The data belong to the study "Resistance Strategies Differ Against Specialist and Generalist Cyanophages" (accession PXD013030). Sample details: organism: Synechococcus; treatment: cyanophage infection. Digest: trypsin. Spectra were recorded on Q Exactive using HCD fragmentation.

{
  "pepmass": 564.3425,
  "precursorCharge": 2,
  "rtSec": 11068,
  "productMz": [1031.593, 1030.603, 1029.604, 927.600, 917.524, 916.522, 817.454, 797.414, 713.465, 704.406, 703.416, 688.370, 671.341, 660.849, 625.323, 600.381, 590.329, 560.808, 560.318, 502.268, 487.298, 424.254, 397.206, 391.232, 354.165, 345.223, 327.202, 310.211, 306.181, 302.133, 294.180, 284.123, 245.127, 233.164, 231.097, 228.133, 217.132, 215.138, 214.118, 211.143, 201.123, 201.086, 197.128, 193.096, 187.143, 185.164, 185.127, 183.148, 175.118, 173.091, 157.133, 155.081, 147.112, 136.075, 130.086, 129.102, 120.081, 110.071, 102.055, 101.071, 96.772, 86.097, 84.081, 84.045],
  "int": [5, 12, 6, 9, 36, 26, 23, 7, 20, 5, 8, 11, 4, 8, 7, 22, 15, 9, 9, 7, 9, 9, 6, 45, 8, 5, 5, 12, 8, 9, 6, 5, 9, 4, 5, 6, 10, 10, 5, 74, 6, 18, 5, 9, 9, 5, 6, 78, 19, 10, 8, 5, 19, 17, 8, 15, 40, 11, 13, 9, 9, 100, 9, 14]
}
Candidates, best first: {"AETLLLQLAR": 0.99}
Formula: C50H90N14O15; Precursor error: -0.5 ppm; Matched intensity: 28%; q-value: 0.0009; Residues whose order the peaks leave open: A1-E2, Q7-A9
Interpreted peaks: y1 = 175.118, y4 = 487.298, y5 = 600.381, y6 = 713.465, y8 = 927.600, b2 = 201.086, b3 = 302.133, b3-18 = 284.123, b4-18 = 397.206, a2 = 173.091, Imm-E-18 = 84.045, Imm-L/I = 86.097, Imm-Q = 101.071, Imm-E = 102.055